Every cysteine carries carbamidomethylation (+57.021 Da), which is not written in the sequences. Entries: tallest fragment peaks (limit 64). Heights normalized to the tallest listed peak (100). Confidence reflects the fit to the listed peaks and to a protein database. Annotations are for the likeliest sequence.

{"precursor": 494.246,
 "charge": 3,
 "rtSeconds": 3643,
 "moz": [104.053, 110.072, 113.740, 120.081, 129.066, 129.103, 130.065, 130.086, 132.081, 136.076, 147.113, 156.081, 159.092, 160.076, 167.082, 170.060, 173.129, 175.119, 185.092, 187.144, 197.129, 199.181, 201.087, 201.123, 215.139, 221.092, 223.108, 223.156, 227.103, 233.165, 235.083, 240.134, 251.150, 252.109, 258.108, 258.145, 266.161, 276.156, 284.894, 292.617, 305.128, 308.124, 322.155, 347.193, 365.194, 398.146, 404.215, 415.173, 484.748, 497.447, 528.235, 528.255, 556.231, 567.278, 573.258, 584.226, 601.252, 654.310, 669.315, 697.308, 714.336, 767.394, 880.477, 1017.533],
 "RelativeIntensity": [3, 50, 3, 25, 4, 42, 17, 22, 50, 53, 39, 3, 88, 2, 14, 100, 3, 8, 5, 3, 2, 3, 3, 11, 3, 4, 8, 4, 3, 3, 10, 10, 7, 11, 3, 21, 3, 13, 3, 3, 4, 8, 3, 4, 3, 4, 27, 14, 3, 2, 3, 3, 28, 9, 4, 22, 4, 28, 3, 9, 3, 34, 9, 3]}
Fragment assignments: 110.072: imm H; 129.066: GA internal; 129.103: y1-18; 130.086: y1-17; 136.076: imm Y; 147.113: y1; 159.092: imm W; 173.129: LS-28 internal; 201.087: AE internal; 201.123: LS internal; 221.092: YG internal; 223.156: HI-28 internal; 251.150: HI internal; 252.109: NH internal; 258.108: GAE internal; 258.145: y2-18; 276.156: y2; 292.617: b4-17^2; 308.124: SYG internal; 322.155: a2; 347.193: y3; 365.194: NHI internal; 404.215: y4; 415.173: YNH internal; 528.255: YNHI internal; 567.278: y5; 573.258: a4; 584.226: b4-17; 601.252: b4; 654.310: y6; 697.308: b5-17; 714.336: b5; 767.394: y7; 880.477: y8; 1017.533: y9
Best match: WYNHILSYGAEK (99%)
Modified residues: none | Molecular formula: C70H97N17O19 | Calculated monoisotopic mass: 1479.7147 Da | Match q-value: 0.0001 | Neutral mass: 1479.716 Da

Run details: Protein cleavage by trypsin. Recorded on Q Exactive.